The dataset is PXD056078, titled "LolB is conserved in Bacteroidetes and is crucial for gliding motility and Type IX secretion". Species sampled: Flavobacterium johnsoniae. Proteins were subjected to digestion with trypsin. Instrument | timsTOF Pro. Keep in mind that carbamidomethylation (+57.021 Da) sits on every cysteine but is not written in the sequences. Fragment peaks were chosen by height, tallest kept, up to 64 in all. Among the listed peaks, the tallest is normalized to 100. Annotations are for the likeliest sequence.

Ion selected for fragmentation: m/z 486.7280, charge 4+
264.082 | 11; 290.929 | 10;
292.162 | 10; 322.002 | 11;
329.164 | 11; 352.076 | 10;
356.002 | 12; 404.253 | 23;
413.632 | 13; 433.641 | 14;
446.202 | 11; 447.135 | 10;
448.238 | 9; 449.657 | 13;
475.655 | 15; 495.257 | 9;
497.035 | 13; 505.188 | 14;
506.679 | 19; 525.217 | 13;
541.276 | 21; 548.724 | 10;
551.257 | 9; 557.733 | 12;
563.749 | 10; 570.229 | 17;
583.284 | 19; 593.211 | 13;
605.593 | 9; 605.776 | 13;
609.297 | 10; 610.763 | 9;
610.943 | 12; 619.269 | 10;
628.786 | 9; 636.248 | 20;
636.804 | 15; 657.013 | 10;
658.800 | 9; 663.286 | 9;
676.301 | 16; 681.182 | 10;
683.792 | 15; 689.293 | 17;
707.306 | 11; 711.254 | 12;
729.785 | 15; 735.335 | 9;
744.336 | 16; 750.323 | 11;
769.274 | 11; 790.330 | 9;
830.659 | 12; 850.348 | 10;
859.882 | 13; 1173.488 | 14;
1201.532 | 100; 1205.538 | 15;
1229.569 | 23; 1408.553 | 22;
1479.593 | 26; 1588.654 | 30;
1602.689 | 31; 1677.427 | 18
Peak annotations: no ion series assigned
ID: no reliable match
Measured neutral mass: 1942.883 Da